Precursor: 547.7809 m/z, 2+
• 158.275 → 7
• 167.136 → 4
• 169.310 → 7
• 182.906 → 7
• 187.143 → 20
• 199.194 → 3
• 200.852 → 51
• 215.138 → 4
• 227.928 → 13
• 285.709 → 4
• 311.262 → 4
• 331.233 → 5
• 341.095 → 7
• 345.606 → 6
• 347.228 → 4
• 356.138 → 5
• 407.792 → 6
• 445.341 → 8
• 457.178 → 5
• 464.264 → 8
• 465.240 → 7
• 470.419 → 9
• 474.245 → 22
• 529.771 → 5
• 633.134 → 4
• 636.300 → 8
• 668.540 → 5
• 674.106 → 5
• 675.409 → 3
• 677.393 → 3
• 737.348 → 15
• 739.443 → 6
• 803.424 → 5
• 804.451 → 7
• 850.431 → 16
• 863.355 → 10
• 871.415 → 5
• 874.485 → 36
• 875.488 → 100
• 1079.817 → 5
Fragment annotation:
y6 636.300
y7 737.348
y8 850.431
y9^2+ 474.245
y9-H2O^2+ 465.240
Rank 1: FPLTSEAAMK [good, 90%]
PTMs: none
Formula: C49H79N11O15S
Theoretical neutral mass: 1093.5478 Da
Bond coverage: 4 of 9
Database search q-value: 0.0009
Protein match: Ribosomal protein L23A (RpL23A, Q5UAR5)
Protein positions: 275-284
Species: Bombyx mori
Precursor neutral mass: 1093.547 Da

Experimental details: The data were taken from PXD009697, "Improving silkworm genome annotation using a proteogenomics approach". Organism: Bombyx mori. The enzyme used for digestion was trypsin. The spectra were recorded on LTQ Orbitrap.